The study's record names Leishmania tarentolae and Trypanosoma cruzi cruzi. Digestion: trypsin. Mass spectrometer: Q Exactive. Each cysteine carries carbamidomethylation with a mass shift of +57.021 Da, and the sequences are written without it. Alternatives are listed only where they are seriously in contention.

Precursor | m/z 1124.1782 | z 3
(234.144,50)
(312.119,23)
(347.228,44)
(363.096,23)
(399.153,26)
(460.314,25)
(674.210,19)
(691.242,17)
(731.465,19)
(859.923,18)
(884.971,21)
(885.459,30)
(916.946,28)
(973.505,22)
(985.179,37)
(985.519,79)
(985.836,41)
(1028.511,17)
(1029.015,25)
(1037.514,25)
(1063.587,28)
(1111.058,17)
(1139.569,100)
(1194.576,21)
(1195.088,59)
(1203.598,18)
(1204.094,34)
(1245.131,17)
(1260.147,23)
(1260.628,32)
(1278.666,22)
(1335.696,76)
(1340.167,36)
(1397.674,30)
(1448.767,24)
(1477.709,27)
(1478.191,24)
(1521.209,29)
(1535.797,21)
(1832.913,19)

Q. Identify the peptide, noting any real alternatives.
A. EAESCDCLQGFQICHSLGGGTGSGMGTLLISK
Estimated confidence: almost certain

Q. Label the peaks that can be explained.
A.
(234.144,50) [y2]
(312.119,23) [b3-H2O]
(347.228,44) [y3]
(363.096,23) [internal-SCD]
(399.153,26) [b4-H2O]
(460.314,25) [y4]
(674.210,19) [b6-H2O]
(691.242,17) [unknown]
(731.465,19) [y7]
(859.923,18) [unknown]
(884.971,21) [unknown]
(885.459,30) [unknown]
(916.946,28) [y19(2+)]
(973.505,22) [y20(2+)]
(985.179,37) [unknown]
(985.519,79) [unknown]
(985.836,41) [unknown]
(1028.511,17) [y21-H2O(2+)]
(1029.015,25) [y21-NH3(2+)]
(1037.514,25) [y21(2+)]
(1063.587,28) [y11]
(1111.058,17) [y22(2+)]
(1139.569,100) [y23(2+)]
(1194.576,21) [y24-H2O(2+)]
(1195.088,59) [y24-NH3(2+)]
(1203.598,18) [y24(2+)]
(1204.094,34) [y24(2+)+i]
(1245.131,17) [unknown]
(1260.147,23) [y25(2+)]
(1260.628,32) [unknown]
(1278.666,22) [y14]
(1335.696,76) [y15]
(1340.167,36) [y26(2+)]
(1397.674,30) [y27(2+)]
(1448.767,24) [y16]
(1477.709,27) [y28(2+)]
(1478.191,24) [unknown]
(1521.209,29) [y29(2+)]
(1535.797,21) [y17]
(1832.913,19) [y19]

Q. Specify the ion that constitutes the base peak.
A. The ion at m/z 1139.569 is y23(2+), corresponding to the last 23 residues (GFQICHSLGGGTGSGMGTLLISK), charge 2+.

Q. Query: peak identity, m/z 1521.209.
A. That peak, m/z 1521.209, is y29(2+): the last 29 residues (SCDCLQGFQICHSLGGGTGSGMGTLLISK), charge 2+.

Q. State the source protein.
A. Tubulin beta chain (P08562, Trypanosoma cruzi), residues 123 to 154 (shared; other genes: 16).

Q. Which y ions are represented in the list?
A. y2, y3, y4, y7, y11, y14, y15, y16, y17, y19, y20, y21, y22, y23, y24, y25, y26, y27, y28 and y29.